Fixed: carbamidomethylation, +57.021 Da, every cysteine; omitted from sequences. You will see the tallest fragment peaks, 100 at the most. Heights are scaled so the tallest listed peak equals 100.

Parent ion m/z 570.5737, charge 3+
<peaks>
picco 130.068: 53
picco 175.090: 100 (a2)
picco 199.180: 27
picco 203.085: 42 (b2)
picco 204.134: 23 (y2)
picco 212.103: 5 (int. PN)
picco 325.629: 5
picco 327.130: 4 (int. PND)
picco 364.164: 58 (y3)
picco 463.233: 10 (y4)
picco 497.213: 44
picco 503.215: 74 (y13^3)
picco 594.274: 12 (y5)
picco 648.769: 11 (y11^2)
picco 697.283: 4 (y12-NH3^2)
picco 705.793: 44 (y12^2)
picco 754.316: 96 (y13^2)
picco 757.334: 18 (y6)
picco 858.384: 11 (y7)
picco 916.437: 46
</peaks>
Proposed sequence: MAPNDGEHTYMVCGK
Confidence: almost certain, 99%
Calculated monoisotopic mass: 1708.7007 Da | Precursor error: -0.9 ppm | Intensity explained: 75% | Cleavages seen: 9 of 14 | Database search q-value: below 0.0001 | Measured neutral mass: 1708.699 Da

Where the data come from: Organism(s): Pseudomonas putida KT2440. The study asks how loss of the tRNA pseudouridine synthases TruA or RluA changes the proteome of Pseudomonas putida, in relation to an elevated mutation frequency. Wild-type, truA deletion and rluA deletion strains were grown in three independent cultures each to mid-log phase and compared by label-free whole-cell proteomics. Recorded for this sample: strain: PaW85 (KT2440 isogenic); material: whole cells; genotype: rluA deletion; medium: M9 glucose + casamino acids; time: mid-log phase. Protease used: trypsin. Measured on LTQ Orbitrap XL.